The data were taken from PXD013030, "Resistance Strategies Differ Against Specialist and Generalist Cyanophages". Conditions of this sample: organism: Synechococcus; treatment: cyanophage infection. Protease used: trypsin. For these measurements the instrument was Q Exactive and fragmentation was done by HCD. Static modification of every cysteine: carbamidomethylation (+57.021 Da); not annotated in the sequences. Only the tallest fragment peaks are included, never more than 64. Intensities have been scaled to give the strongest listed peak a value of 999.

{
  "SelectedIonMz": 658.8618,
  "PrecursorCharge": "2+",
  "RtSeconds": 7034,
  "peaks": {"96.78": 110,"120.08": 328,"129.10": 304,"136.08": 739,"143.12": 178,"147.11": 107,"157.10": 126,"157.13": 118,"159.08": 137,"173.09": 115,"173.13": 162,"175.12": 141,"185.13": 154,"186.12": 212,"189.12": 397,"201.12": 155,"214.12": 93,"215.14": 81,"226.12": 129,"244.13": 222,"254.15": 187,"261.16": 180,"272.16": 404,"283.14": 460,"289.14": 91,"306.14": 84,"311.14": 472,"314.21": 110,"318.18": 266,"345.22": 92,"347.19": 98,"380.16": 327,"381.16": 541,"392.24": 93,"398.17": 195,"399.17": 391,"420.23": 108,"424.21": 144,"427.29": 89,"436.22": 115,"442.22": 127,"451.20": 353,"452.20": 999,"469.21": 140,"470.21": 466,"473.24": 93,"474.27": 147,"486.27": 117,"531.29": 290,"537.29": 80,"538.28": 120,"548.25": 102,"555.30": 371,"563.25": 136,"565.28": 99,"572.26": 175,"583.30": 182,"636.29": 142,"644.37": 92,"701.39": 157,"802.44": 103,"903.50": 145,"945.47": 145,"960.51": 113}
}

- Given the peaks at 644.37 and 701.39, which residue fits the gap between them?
  The separation is 57.02, consistent with glycine (G) at residue mass 57.02.

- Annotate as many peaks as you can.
  261.16: y3 +KGG; 318.18: y4 +G; 474.27: y6 +GV; 531.29: y7 +G; 644.37: y8 +I; 701.39: y9 +G; 802.44: y10 +T; 903.50: y11 +T; 960.51: y12 +G; 157.10: b2 +GV; 244.13: b3 +S; 226.12: b3-H2O; 129.10: a2

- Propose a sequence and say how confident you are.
  1. GVSLGTTGIGGVGKGG	0.99

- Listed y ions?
  y3, y4, y6, y7, y8, y9, y10, y11 and y12.

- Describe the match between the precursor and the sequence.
  Calc. m/z 658.8621, error -0.4 ppm.

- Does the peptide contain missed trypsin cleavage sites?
  1, C-terminal to K14.

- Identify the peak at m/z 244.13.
  The ion observed at m/z 244.13 is b3. It represents the first 3 residues (GVS), charge 1+.